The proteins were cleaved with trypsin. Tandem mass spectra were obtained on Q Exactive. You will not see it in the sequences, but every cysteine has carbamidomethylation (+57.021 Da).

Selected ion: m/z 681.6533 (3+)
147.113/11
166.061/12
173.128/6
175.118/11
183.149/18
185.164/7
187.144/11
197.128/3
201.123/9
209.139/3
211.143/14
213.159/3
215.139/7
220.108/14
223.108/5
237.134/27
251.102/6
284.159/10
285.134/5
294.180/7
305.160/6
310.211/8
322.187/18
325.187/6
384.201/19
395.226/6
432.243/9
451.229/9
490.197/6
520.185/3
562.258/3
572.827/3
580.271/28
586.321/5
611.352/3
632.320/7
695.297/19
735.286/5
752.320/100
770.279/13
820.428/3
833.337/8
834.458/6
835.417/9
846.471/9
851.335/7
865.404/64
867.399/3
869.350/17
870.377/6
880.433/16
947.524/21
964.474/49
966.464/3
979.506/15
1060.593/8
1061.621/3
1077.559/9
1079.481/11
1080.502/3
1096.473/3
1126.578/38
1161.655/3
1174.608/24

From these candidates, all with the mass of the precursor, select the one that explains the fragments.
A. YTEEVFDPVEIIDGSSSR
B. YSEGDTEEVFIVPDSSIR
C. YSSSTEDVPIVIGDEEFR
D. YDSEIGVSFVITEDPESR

C. Ion matches (b and y): 2 for A, 2 for B, 14 for C and 1 for D.

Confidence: confident, 99%
Peak assignments:
mz,ion
175.118,y1
183.149,internal PI-28
185.164,internal IV-28
197.128,internal VP
211.143,internal PI
213.159,internal IV
223.108,a2
251.102,b2
305.160,y2-17
310.211,internal VPI
322.187,y2
451.229,y3
562.258,y4-18
580.271,y4
695.297,y5
735.286,y6-17
752.320,y6
770.279,b7
851.335,b8-18
865.404,y7
869.350,b8
964.474,y8
1077.559,y9
1079.481,b10
1174.608,y10